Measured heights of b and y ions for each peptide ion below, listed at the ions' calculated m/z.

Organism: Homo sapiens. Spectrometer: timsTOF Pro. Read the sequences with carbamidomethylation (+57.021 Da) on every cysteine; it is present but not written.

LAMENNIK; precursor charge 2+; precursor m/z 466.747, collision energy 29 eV
- 488.283 | 999 "y4"
- 819.403 | 929 "y7"
- 617.325 | 859 "y5"
- 445.212 | 593 "b4"
- 748.366 | 570 "y6"
- 673.297 | 531 "b6"

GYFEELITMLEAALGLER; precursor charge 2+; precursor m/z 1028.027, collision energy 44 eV
- 729.425 | 999 "y7"
- 739.330 | 692 "b6"
- 971.552 | 547 "y9"
- 474.267 | 528 "y4"
- 1203.640 | 221 "y11"

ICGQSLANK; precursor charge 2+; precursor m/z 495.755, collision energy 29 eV
- 717.389 | 999 "y7"
- 532.309 | 598 "y5"
- 844.398 | 509 "b8"
- 546.234 | 388 "b5"
- 660.367 | 331 "y6"
- 445.277 | 313 "y4"
- 877.420 | 215 "y8"

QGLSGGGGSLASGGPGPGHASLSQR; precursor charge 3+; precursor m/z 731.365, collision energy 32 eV
- 553.789 | 999 "y11^2+"
- 903.946 | 957 "y21^2+"
- 689.845 | 950 "y15^2+"
- 610.810 | 894 "y13^2+"
- 789.903 | 879 "y17^2+"
- 299.171 | 844 "b3"
- 476.752 | 809 "y9^2+"
- 947.462 | 781 "y22^2+"
- 654.326 | 767 "y14^2+"
- 846.924 | 746 "y19^2+"
- 1106.570 | 718 "y11"
- 1029.496 | 689 "b13"
- 582.299 | 668 "y12^2+"
- 1009.488 | 619 "b24^2+"
- 814.405 | 605 "b10"
- 1009.517 | 598 "y10"
- 818.414 | 577 "y18^2+"
- 1032.515 | 520 "y24^2+"
- 701.321 | 500 "b9"
- 952.496 | 485 "y9"
- 875.435 | 471 "y20^2+"
- 661.363 | 422 "y6"
- 1307.645 | 408 "y14"
- 1220.613 | 380 "y13"
- 746.387 | 274 "y16^2+"
- 500.246 | 218 "b6"
- 1163.592 | 176 "y12"

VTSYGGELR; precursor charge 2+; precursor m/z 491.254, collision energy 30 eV
- 882.432 | 999 "y8"
- 781.384 | 842 "y7"
- 531.289 | 781 "y5"
- 694.352 | 564 "y6"
- 288.203 | 546 "y2"
- 474.267 | 393 "y4"
- 417.246 | 208 "y3"

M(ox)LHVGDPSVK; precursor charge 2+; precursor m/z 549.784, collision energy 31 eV
- 766.355 | 999 "b7"
- 952.456 | 767 "b9"
- 398.186 | 697 "b3"
- 554.276 | 612 "b5"
- 602.314 | 581 "y6"
- 669.302 | 573 "b6"
- 838.442 | 565 "y8"
- 430.266 | 480 "y4"
- 701.383 | 449 "y7"
- 853.387 | 163 "b8"

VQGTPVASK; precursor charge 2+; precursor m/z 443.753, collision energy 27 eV
- 305.182 | 999 "y3"
- 659.372 | 974 "y7"
- 501.303 | 803 "y5"
- 404.250 | 765 "y4"
- 483.256 | 531 "b5"
- 234.145 | 493 "y2"
- 787.431 | 341 "y8"
- 602.351 | 335 "y6"

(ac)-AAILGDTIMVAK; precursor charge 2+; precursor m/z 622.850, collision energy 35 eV
- 834.439 | 999 "y8"
- 561.343 | 446 "y5"
- 468.282 | 414 "b5"
- 448.259 | 376 "y4"
- 218.150 | 337 "y2"
- 777.417 | 337 "y7"
- 298.176 | 322 "b3"
- 947.523 | 322 "y9"
- 684.356 | 248 "b7"
- 411.260 | 237 "b4"
- 1060.607 | 220 "y10"
- 662.391 | 213 "y6"

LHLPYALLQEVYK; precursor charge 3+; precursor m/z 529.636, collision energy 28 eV
- 364.234 | 999 "b3"
- 310.176 | 881 "y2"
- 538.287 | 823 "y4"
- 808.472 | 697 "b7"
- 695.388 | 646 "b6"
- 892.514 | 630 "y7"
- 779.430 | 554 "y6"
- 666.346 | 428 "y5"
- 624.350 | 185 "b5"

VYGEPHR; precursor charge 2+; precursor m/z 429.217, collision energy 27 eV
- 595.295 | 999 "y5"
- 409.231 | 368 "y3"
- 449.203 | 199 "b4"
- 538.273 | 161 "y4"
- 758.358 | 149 "y6"

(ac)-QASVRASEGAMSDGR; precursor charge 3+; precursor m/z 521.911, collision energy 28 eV
- 871.427 | 999 "b8"
- 695.307 | 698 "b14^2+"
- 436.217 | 584 "b8^2+"
- 693.298 | 576 "y7"
- 636.277 | 564 "y6"
- 609.283 | 353 "b12^2+"
- 565.240 | 298 "y5"
- 697.328 | 266 "y14^2+"
- 655.352 | 71 "b6"

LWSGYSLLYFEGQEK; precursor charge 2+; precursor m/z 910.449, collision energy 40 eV
- 1013.494 | 999 "y8"
- 300.171 | 915 "b2"
- 444.224 | 915 "b4"
- 694.320 | 739 "b6"
- 404.214 | 686 "y3"
- 737.346 | 564 "y6"
- 1520.727 | 549 "y13"
- 461.235 | 511 "y4"
- 590.278 | 435 "y5"
- 387.203 | 420 "b3"
- 607.287 | 404 "b5"
- 807.404 | 374 "b7"
- 1433.695 | 359 "y12"
- 900.410 | 343 "y7"
- 1213.610 | 282 "y10"
- 920.488 | 259 "b8"

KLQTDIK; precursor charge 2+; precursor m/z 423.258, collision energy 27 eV
- 586.320 | 999 "b5"
- 260.197 | 779 "y2"
- 699.404 | 704 "b6"
- 717.414 | 591 "y6"
- 370.245 | 559 "b3"
- 375.224 | 528 "y3"
- 476.271 | 528 "y4"
- 604.330 | 452 "y5"
- 471.293 | 339 "b4"